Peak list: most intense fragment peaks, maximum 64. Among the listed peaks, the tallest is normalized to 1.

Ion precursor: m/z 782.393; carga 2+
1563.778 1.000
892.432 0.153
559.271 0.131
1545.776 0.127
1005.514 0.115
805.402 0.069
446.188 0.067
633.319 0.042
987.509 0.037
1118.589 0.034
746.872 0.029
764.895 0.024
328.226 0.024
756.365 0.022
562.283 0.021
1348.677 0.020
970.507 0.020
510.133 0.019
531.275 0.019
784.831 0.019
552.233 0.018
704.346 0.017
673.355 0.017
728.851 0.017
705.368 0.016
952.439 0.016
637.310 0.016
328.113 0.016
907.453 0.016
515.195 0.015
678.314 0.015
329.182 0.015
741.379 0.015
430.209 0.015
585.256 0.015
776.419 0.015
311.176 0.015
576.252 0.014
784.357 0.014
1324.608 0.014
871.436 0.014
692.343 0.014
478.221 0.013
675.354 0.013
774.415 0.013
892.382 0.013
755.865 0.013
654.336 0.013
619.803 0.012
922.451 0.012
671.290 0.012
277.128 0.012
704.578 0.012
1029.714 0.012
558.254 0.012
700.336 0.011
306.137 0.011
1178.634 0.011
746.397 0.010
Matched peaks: 328.113: b3-NH3; 446.188: b4; 531.275: a5; 559.271: b5; 562.283: y5; 633.319: y6; 654.336: b6-H2O; 700.336: b14-H2O^2; 704.346: y7; 741.379: b7-H2O; 805.402: y8; 892.432: y9; 987.509: y10-H2O; 1005.514: y10; 1118.589: y11; 1348.677: y13; 1563.778: precursor
Peptide matches:
1. SQETLLSTAADKDGK - near certain
PTMs: none | Chemical formula: C64H110N18O27 | Theoretical neutral mass: 1562.7788 Da | Explained intensity: 70% | Backbone bonds with an ion: 8 of 14 | Source protein: Cylicin-2 (Cylc2, A0A571BEE2) | Location: 301-315 | Species: Mus musculus | Residues whose order the peaks leave open: S1-Q2, E3-T4, D11-K15

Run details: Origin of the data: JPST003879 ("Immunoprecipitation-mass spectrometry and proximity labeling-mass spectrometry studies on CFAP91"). The analysed material came from Mus musculus. Recorded for this sample: method: nanoLC-MS/MS, timsTOF Pro. Enzyme: trypsin.